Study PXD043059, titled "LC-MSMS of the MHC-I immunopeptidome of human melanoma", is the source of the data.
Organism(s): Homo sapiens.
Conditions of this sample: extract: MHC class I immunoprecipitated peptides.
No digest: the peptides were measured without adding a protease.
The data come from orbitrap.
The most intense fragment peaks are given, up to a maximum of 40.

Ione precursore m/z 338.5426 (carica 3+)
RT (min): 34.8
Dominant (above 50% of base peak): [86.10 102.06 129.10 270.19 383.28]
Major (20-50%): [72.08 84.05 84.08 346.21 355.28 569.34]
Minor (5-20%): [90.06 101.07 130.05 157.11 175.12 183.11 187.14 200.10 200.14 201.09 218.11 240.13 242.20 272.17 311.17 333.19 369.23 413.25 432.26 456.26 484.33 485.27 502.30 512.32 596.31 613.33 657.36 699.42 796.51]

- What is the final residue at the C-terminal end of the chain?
  That is alanine (A).

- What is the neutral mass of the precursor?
  (m/z − 1.00728) × 3 = 1012.606 Da.

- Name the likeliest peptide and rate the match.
  RLLEGVKQA
Confidence: secure, 99%

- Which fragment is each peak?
  72.08  imm V
84.05  imm E-18
84.08  imm K-17
86.10  imm L/I
90.06  y1
101.07  imm Q
102.06  imm E
200.10  y2-18
201.09  y2-17
218.11  y2
242.20  a2
270.19  b2
346.21  y3
355.28  a3
383.28  b3
413.25  int GVKQ
484.33  a4
485.27  y5-17
502.30  y5
512.32  b4
569.34  b5
613.33  y6-18
796.51  b7